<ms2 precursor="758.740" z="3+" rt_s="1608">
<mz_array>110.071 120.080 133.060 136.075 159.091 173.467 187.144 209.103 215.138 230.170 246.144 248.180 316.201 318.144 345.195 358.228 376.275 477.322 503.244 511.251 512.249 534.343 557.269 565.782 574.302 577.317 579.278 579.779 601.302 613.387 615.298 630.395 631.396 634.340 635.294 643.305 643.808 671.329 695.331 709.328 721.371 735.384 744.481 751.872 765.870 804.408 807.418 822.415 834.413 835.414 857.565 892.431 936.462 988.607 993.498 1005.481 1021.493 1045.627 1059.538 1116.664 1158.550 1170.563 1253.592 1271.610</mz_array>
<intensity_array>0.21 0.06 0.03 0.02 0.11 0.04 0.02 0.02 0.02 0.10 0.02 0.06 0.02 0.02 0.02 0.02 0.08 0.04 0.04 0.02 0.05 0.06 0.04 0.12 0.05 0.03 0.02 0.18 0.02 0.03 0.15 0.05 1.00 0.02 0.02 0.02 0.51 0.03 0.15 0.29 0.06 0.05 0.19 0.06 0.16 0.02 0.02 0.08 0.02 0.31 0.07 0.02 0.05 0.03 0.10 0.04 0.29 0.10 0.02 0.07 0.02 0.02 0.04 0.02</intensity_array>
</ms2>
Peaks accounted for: y_1 +K[TMT6plex] 376.275, y_2 +T 477.322, y_3 +G 534.343, y_4 +P 631.396, y_4(2+) 316.201, y_5 +L 744.481, y_6 +L 857.565, y_7 +M 988.607, y_8 +G 1045.627, y_9 +A 1116.664, b_1 +[TMT6plex]-Q 358.228, b_3 +SE 574.302, b_4 +F 721.371, b_5 +N 835.414, b_6 +W 1021.493, b_7 +H 1158.550, b_7(2+) 579.779, b_8(2+) +A 615.298, b_9(2+) +G 643.808, b_10(2+) +M 709.328, b_11(2+) +L 765.870, b_12(2+) +L 822.415, y_4-H2O 613.387, b_9-NH3(2+) 635.294, a_5 807.418, a_6 993.498, HA internal 209.103, immonium H 110.071, immonium F 120.080, immonium W 159.091, tag ion 230.170
Assignment: [TMT6plex]-QSEFNWHAGMLLPGTK[TMT6plex] (99%)
Molecular formula: C98[13C]8H162N24[15N]2O27S; Share of listed intensity explained: 78%; Bonds covered: 14 of 15; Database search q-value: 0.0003; Protein: L-ornithine N(5)-monooxygenase [NAD(P)H] (CTHT_0021170, G0S8B7); Protein positions: 96-111; Protein's organism: Chaetomium thermophilum; Measured neutral mass: 2273.198 Da
Probable co-eluting peptide: [TMT6plex]-AFEGTSNSFTLN [z=2] - y_1 133.060, y_2 246.144, b_3 577.317, b_4 634.340, y_6 695.331, b_5 735.384, b_7 936.462, b_9 1170.563, b_10 1271.610

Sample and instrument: The sample was obtained from Thermochaetoides thermophila. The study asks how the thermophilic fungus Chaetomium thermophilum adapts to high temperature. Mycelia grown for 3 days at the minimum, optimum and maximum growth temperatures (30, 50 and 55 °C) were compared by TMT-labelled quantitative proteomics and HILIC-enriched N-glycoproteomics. The sample: strain: CGMCC 3.17990; material: mycelium; medium: CCM medium; time: 3 days growth; temperature: 30, 50 and 55 °C mixed in one TMT set; fraction: 18. Cleaved with trypsin. The instrument was Q Exactive Plus, and the fragmentation method was HCD.